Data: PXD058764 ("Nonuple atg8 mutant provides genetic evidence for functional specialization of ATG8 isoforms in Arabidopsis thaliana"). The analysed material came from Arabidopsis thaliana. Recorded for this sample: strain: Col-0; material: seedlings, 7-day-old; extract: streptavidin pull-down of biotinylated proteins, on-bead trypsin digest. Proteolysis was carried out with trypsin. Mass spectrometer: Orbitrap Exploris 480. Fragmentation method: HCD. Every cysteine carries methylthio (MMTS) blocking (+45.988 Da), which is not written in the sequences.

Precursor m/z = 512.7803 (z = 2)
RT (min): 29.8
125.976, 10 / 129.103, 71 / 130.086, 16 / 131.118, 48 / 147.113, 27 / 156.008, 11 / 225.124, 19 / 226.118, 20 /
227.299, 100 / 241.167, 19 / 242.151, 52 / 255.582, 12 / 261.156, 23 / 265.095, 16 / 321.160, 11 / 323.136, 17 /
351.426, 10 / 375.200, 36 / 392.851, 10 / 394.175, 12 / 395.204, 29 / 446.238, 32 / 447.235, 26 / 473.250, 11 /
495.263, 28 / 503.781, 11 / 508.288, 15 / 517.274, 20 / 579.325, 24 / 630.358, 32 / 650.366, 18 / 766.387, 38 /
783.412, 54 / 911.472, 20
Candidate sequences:
- LQH(ox)LAANNK (0.90)
Mods: oxidation on H3
Precursor mass error: -0.1 ppm
Matched intensity: 60%
Bonds covered: 8 of 8
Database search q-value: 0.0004
Fragment ions: 129.103 y1-18, 130.086 y1-17, 147.113 y1, 225.124 b2-17, 242.151 b2, 261.156 y2, 375.200 y3, 395.204 b3, 446.238 y4, 503.781 precursor-18^2+, 508.288 b4, 517.274 y5, 579.325 b5, 630.358 y6, 650.366 b6, 766.387 y7-17, 783.412 y7, 911.472 y8